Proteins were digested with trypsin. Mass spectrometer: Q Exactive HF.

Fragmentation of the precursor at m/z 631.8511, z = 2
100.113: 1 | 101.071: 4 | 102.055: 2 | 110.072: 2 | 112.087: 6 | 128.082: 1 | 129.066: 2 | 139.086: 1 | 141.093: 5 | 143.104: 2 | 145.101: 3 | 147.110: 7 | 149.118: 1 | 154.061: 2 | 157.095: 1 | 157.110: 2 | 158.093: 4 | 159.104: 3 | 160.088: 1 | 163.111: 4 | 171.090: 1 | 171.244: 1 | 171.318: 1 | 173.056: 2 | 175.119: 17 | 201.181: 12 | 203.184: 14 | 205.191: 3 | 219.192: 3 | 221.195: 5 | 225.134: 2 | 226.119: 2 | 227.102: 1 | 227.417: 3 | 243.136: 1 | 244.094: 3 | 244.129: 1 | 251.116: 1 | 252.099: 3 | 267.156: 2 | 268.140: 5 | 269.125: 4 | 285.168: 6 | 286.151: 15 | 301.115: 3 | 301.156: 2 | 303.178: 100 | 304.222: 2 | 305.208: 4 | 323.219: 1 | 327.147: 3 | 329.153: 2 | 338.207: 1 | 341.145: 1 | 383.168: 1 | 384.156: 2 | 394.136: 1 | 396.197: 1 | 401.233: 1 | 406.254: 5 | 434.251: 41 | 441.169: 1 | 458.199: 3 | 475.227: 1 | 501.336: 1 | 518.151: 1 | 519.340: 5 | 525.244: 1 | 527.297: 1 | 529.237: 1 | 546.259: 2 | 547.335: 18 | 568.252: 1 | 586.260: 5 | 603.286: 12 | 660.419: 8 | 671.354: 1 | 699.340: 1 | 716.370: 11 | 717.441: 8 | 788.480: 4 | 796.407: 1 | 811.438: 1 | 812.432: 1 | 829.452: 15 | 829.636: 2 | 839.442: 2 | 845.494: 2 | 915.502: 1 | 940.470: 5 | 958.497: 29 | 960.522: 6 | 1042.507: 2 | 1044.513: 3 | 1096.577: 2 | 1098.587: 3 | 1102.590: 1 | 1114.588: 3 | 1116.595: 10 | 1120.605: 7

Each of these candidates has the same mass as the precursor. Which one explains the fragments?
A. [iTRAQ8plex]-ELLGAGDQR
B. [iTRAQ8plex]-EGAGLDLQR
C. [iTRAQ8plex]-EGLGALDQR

(A)
b and y ion matches: 14 for A, 5 for B and 6 for C.

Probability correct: 0.99
Peaks accounted for: y(2) 303.178, b(1) 434.251, b(2) 547.335, y(1) 175.119, y(8) 829.452, y(2)-NH3 286.151, y(6) 603.286, y(7) 716.370, b(3) 660.419, b(4) 717.441, b(7) 960.522, immonium R-NH3 112.087, y(2)-H2O 285.168, a(2) 519.340, a(1) 406.254, y(6)-NH3 586.260, b(5) 788.480, immonium Q 101.071, y(1)-NH3 158.093, int GDQ 301.115, int DQ 244.094, y(4)-NH3 458.199, int GA 129.066, y(5) 546.259, b(6) 845.494, immonium E 102.055, int GD 173.056, y(7)-NH3 699.340, y(8)-NH3 812.432, y(8)-H2O 811.438, y(5)-NH3 529.237, y(4) 475.227